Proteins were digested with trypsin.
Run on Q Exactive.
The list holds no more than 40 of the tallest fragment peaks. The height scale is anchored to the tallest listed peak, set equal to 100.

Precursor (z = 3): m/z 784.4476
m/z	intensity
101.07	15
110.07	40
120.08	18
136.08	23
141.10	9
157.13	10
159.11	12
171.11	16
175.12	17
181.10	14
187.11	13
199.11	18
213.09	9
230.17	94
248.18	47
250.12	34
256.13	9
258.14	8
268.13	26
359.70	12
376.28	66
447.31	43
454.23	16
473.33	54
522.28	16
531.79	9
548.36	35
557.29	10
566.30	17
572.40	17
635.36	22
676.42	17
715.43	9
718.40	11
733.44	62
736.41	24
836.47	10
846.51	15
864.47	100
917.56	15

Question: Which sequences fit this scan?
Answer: [TMT6plex]-YELTQPTSVSVALGQTAK[TMT6plex]
Probability: 0.99

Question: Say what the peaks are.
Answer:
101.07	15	imm Q
110.07	40	?
120.08	18	?
136.08	23	imm Y
141.10	9	?
157.13	10	?
159.11	12	internal-SV-28
171.11	16	internal-VA
175.12	17	?
181.10	14	internal-PT-18
187.11	13	internal-SV
199.11	18	internal-PT
213.09	9	?
230.17	94	cleaved tag
248.18	47	?
250.12	34	?
256.13	9	?
258.14	8	internal-SVA
268.13	26	?
359.70	12	?
376.28	66	y1
447.31	43	y2
454.23	16	?
473.33	54	?
522.28	16	b2
531.79	9	?
548.36	35	y3
557.29	10	?
566.30	17	?
572.40	17	?
635.36	22	b3
676.42	17	y4
715.43	9	y5-18
718.40	11	b4-18
733.44	62	y5
736.41	24	b4
836.47	10	a5
846.51	15	?
864.47	100	b5
917.56	15	y7